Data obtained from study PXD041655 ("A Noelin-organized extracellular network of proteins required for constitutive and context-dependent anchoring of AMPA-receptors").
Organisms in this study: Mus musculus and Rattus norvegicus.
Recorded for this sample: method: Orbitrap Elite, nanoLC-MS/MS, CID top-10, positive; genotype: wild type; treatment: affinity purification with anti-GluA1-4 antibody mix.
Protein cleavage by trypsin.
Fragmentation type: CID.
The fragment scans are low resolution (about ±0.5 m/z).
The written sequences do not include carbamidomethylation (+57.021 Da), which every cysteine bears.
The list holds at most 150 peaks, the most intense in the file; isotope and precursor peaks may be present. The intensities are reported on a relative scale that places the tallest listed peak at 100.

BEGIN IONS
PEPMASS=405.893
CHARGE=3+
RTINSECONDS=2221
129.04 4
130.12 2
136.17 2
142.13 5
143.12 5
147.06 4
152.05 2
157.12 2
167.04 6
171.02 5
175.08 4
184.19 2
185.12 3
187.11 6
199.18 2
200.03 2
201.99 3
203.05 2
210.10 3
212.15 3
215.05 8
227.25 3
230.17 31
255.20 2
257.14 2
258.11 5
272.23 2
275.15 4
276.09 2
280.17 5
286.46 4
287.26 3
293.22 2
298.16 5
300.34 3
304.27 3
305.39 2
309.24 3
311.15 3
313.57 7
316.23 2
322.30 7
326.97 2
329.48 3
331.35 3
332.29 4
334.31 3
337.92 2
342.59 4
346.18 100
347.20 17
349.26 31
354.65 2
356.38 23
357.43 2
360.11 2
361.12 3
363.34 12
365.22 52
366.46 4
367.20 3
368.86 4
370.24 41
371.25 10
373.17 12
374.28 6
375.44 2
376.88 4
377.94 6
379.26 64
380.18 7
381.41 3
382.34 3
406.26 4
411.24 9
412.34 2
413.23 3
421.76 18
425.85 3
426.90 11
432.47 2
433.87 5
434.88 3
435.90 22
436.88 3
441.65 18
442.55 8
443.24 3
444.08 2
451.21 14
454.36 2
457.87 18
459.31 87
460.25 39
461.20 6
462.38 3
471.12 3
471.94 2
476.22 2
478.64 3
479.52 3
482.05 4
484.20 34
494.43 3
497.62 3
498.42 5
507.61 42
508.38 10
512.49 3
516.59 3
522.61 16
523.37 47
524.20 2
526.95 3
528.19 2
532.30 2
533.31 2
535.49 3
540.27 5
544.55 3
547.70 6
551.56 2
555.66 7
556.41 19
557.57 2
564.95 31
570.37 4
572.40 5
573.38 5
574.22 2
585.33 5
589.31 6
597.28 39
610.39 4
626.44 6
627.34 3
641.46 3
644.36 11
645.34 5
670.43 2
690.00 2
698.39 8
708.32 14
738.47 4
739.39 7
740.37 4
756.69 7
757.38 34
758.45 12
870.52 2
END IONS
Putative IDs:
#1 SN(-17.03)FKPSLLAQK, probability 0.25
Measured neutral mass: 1214.657 Da
Peak annotations:
b2: 185.12
y4^2: 230.17
y2: 275.15
y3: 346.18
b8-H2O^2: 426.90
b8^2: 435.90
y4: 459.31
y10^2: 564.95
y5: 572.40
b6: 644.36
b6 13C: 645.34
b7: 757.38
b7 13C: 758.45
b8: 870.52